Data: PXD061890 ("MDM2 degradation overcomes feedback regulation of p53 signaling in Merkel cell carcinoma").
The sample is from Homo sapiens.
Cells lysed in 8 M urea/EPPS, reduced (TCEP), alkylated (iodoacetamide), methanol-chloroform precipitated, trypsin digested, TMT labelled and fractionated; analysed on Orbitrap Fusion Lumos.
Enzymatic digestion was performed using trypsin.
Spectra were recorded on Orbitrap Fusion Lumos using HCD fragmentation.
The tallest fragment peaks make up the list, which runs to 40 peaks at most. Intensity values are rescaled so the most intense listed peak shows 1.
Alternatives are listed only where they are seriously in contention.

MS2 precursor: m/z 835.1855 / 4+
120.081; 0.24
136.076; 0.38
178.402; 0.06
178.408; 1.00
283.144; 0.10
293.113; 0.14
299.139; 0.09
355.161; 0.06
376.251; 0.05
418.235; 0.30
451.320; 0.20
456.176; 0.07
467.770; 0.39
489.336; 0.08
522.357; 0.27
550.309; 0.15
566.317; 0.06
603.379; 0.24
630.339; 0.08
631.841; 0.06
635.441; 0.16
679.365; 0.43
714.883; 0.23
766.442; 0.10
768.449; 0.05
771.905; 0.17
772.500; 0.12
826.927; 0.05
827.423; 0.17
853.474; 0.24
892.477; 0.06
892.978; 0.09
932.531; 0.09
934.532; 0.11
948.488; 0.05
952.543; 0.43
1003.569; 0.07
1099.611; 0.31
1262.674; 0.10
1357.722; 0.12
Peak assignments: y_1 at 451.32 | y_2 at 522.36 | y_3 at 635.44 | y_4 at 772.50 | y_5 at 932.53 | y_6 at 1003.57 | y_7 2+ at 566.32 | y_9 at 1357.72 | y_9 2+ at 679.37 | y_10 2+ at 714.88 | y_11 2+ at 771.91 | y_13 2+ at 892.48 | b_1 at 376.25 | b_2 at 489.34 | b_3 at 603.38 | b_4 at 766.44 | b_5 at 853.47 | b_6 at 952.54 | b_7 at 1099.61 | b_8 at 1262.67 | y_12-H2O 2+ at 826.93 | y_12-NH3 2+ at 827.42 | y_14-NH3 2+ at 948.49 | b_6-H2O at 934.53 | int. YE at 293.11 | int. PEQ at 355.16 | int. YYE at 456.18 | Imm-F at 120.08 | Imm-Y at 136.08 | y_13 2+ iso1 at 892.98
Suggested sequence: (tmtpro)-ALNYSVFYYEIQNAPEQAC(cam)HLAK(tmtpro)
How sure: confident, 99%
Formula: C140[13C]14H231N33[15N]4O43S
Calculated monoisotopic mass: 3336.7098 Da
Error: +0.9 ppm
Explained intensity: 68%
Backbone bonds with an ion: 19 of 22
Protein: 14-3-3 protein gamma (YWHAG, P61981)
Location: 176-198
Species: Homo sapiens
Neutral mass: 3336.713 Da
Peptide ends: one end was not made by the enzyme
Residues the ladder does not order: Y9-E10, I11-Q12, P15-E16